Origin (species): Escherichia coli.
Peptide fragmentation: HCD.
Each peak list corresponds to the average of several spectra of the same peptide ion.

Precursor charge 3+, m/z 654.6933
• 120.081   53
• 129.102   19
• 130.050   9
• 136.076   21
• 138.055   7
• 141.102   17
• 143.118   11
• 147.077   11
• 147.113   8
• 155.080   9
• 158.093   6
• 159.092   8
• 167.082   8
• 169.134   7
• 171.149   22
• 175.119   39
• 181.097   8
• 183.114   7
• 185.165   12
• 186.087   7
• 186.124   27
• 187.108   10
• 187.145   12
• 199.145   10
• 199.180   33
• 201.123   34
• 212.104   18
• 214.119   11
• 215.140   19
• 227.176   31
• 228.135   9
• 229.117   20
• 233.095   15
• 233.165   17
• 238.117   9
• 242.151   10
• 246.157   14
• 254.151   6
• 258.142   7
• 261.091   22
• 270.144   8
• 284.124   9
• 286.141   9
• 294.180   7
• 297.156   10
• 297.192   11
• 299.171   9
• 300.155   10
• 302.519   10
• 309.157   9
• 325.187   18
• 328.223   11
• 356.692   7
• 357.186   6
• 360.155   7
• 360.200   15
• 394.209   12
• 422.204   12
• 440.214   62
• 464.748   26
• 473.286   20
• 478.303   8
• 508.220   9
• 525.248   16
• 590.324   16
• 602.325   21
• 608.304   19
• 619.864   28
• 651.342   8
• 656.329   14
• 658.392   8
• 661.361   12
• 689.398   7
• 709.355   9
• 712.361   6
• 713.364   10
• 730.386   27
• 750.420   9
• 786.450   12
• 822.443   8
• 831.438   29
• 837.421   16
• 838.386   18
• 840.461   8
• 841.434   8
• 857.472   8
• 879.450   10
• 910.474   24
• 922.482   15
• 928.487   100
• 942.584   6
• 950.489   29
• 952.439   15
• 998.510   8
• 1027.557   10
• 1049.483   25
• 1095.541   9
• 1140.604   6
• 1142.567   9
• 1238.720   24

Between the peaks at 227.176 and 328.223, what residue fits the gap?
gap=101.047; residue=threonine (T); residue mass=101.048

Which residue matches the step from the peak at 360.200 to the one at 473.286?
Here the gap is 113.086, a match for leucine or isoleucine (L/I) with its residue mass of 113.084.

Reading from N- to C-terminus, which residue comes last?
Residue: arginine (R).

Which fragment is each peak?
m/z 928.487: y8
m/z 440.214: int PGGID
m/z 175.119: y1
m/z 199.180: a2
m/z 227.176: b2
m/z 831.438: y7
m/z 730.386: y6
m/z 464.748: y8^2
m/z 910.474: y8-H2O
m/z 602.325: y5
m/z 473.286: y4
m/z 212.104: int PGG
m/z 325.187: int PGGI
m/z 360.200: y3
m/z 328.223: b3
m/z 300.155: int ELG
m/z 1027.557: y9
m/z 713.364: y6-NH3
m/z 228.135: int GGI
m/z 286.141: int GID
m/z 299.171: int LGQ
m/z 270.144: int TPA
m/z 478.303: b5-H2O
m/z 689.398: b8-H2O
m/z 356.692: y6-H2O^2
m/z 357.186: y6-NH3^2
m/z 158.093: y1-NH3

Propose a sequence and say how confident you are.
ILTPAPGGIDVPTQELGQR - 0.99

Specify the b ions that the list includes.
b2 and b3.

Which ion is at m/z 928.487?
Ion: y8. m/z: 928.487. Corresponds to the last 8 residues (PTQELGQR), charge 1+.

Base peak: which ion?
m/z 928.487 is identified as y8, representing the last 8 residues (PTQELGQR), charge 1+.